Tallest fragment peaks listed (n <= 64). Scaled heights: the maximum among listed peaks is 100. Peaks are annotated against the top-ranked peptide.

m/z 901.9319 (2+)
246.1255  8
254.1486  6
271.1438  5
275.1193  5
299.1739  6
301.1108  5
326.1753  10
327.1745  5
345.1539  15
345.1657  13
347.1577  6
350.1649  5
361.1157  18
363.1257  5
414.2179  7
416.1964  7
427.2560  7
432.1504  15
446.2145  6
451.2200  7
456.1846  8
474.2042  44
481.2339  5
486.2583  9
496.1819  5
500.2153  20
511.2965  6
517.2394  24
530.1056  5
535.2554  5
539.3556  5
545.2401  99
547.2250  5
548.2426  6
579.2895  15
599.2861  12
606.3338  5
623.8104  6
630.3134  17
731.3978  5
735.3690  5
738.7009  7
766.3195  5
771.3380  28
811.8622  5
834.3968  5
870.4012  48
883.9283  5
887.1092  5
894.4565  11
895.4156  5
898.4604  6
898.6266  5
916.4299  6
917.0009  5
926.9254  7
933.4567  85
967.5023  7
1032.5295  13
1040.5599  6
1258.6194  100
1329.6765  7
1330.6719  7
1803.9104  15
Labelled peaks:
mz,ion
246.13,a2
345.15,b3
361.12,int(C[Carbamidomethyl]AE)
456.18,b4-H2O
474.20,b4
545.24,b5
579.29,y5
771.34,b7
870.40,b8
916.43,y8-NH3
933.46,y8
1032.53,y9
1258.62,y11
1329.68,y12
1330.67,y12 isotope
Top hit: LC[Carbamidomethyl]AEAPEVPWAGAFER (highly likely)
Mods: carbamidomethylation on C2
Chemical formula: C81H119N21O24S
Intensity explained: 58%
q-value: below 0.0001
Taxon: Caulobacter vibrioides
Residues the ladder does not order: L1-A3, P6-E7, P9-A11, G12-R16

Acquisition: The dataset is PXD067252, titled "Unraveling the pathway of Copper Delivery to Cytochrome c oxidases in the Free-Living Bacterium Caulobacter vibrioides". organism=Caulobacter vibrioides NA1000. Sample conditions: strain: NA1000; material: whole cells. The digest was prepared with trypsin. The instrument used was timsTOF Pro.